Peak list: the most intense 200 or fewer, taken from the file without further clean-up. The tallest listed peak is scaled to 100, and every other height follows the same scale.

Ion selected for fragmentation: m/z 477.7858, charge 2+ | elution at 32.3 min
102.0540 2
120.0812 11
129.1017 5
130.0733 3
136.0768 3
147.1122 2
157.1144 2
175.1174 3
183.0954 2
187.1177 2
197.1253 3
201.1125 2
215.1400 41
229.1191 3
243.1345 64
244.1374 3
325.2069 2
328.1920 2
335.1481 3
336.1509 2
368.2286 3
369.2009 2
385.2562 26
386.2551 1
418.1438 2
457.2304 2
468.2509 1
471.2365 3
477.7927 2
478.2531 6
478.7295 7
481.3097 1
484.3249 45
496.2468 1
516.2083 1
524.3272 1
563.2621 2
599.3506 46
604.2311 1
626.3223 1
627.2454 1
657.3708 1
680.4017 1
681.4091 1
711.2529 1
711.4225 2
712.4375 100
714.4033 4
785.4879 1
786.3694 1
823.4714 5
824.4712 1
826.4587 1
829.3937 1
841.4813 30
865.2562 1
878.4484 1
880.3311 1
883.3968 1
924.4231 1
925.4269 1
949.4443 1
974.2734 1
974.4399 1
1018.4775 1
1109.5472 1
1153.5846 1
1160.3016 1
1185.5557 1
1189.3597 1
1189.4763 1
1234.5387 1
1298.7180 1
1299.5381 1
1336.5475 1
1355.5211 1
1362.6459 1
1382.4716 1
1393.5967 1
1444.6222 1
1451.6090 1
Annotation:
y1+ +R: 175.1174
y3+ +PI: 385.2562
y4+ +V: 484.3249
y5+ +D: 599.3506
y6+ +I: 712.4375
y7+ +E: 841.4813
b2+ +LE: 243.1345
y3-NH3+: 368.2286
y7-H2O+: 823.4714
a2+: 215.1400
internal ID: 229.1191
internal EIDV: 457.2304
imm E: 102.0540
b2+ M+1: 244.1374
y7-H2O+ M+1: 824.4712
Best hit: LEIDVPIR
Match probability: 99%
Modifications: none
Molecular formula: C43H75N11O13
Monoisotopic mass: 953.5546 Da
Bond coverage: 6 of 7
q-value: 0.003
From protein: MLP-like protein 43 isoform X2 (E5676_scaffold577G00060, A0A5D3DIZ6)
Position in protein: 7-14
Precursor neutral mass: 953.557 Da
Residues whose order the peaks leave open: P6-I7

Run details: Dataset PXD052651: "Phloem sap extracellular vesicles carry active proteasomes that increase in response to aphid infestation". The sample material stems from Cucumis melo var. momordica. Sample details: material: phloem sap extracellular vesicles. The enzyme used for digestion was trypsin. Measured on TripleTOF 5600.